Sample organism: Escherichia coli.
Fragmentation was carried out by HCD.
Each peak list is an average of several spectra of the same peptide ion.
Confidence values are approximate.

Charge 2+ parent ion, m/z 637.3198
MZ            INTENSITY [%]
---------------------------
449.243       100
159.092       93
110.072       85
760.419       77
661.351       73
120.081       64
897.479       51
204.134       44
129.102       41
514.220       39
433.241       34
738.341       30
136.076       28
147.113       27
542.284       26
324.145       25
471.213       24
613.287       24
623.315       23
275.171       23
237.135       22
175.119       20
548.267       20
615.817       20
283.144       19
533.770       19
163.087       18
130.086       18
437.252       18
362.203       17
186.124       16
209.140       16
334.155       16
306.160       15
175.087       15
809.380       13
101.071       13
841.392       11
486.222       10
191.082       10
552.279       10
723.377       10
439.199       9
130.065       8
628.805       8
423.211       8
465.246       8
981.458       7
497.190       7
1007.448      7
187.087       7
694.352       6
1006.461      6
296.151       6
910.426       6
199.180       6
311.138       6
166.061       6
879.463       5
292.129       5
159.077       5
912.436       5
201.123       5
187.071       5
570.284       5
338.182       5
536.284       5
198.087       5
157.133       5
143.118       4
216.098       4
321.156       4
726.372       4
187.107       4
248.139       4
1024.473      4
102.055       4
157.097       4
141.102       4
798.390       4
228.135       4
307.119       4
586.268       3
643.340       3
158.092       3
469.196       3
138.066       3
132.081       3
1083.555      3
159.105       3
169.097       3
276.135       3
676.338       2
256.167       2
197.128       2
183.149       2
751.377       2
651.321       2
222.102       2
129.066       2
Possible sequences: {"[Carbamyl]-FWHVLDASAGK": "99%"}
Formula: C59H84N16O16 | Calculated mass: 1272.6251 Da | Intensity explained: 71% | Bond coverage: 10 of 10 | Protein match: Mannosyl-3-phosphoglycerate phosphatase (yedP, P76329)
Peak annotations: 101.071 internal AG-CO | 110.072 imm H | 120.081 imm F | 129.066 internal AG | 129.102 y1-H2O | 130.086 y1-NH3 | 147.113 y1 | 159.077 internal AS | 159.092 imm W | 163.087 a1 | 186.124 y2-H2O | 187.071 internal DA | 187.107 y2-NH3 | 191.082 b1 | 198.087 internal SAG-H2O | 204.134 y2 | 209.140 internal HV-CO | 216.098 internal SAG | 237.135 internal HV | 275.171 y3 | 296.151 internal WH-CO | 324.145 internal WH | 362.203 y4 | 423.211 internal WHV | 433.241 y5 | 449.243 y9++ | 465.246 internal HVLD | 486.222 a3 | 514.220 b3 | 533.770 y10-NH3++ | 542.284 y10++ | 548.267 y6 | 613.287 b4 | 628.805 prec-NH3++ | 643.340 y7-H2O | 661.351 y7 | 726.372 b5 | 760.419 y8 | 841.392 b6 | 879.463 y9-H2O | 897.479 y9 | 912.436 b7 | 981.458 b8-H2O | 1083.555 y10